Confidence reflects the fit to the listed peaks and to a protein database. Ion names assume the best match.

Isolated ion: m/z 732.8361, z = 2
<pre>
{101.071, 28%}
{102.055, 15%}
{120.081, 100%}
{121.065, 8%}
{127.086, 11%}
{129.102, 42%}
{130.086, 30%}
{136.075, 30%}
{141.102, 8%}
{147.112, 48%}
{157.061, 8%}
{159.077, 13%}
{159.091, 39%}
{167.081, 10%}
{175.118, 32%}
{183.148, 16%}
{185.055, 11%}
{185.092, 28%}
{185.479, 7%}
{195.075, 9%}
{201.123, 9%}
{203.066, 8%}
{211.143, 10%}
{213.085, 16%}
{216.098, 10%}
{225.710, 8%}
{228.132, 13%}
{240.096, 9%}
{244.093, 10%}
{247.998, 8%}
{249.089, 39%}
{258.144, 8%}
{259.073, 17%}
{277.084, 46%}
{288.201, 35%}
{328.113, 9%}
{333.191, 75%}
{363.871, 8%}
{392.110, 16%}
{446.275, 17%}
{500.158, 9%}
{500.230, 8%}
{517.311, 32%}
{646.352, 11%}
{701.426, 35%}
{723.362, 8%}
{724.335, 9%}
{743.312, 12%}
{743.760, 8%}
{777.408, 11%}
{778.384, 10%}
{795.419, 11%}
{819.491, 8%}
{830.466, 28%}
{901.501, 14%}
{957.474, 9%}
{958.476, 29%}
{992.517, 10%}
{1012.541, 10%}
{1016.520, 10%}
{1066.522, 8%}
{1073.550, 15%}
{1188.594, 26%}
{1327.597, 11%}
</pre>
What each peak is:
- 147.11: y1
- 333.19: y2
- 446.28: y3
- 517.31: y4
- 701.43: y6
- 830.47: y7
- 901.50: y8
- 1016.52: y9
- 1073.55: y10
- 1188.59: y11
- 277.08: b2
- 392.11: b3
- 129.10: y1-H2O
- 130.09: y1-NH3
- 213.09: b2-CH4SO
- 259.07: b2-H2O
- 328.11: b3-CH4SO
- 500.16: b5-CH4SO
- 249.09: a2
- 244.09: internal GDA
- 102.06: Imm-E
- 159.09: Imm-W
Call: M[Oxidation]EDGDAEALAIWK
Confidence in the match: high, 99%
Modifications: oxidation on M1
Chemical formula: C63H97N15O23S
Theoretical neutral mass: 1463.6602 Da
Error: -1.8 ppm
Intensity explained: 49%
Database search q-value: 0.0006
From protein: Probable arginine--tRNA ligase, cytoplasmic (argS1, Q558Z0)
Residues: 242-254
Organism: Dictyostelium discoideum
Precursor neutral mass: 1463.658 Da
Order not shown by the fragments: M1-E2, A8-L9

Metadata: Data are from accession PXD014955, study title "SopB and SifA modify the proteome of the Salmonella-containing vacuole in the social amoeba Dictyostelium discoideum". Species listed for the study: Dictyostelium discoideum and Salmonella enterica subsp. enterica serovar Typhimurium str. 14028S. Experimental condition: fraction: gel slice 4. The protein sample was treated with trypsin for digestion. Fragmentation was carried out by HCD, with Q Exactive as the instrument.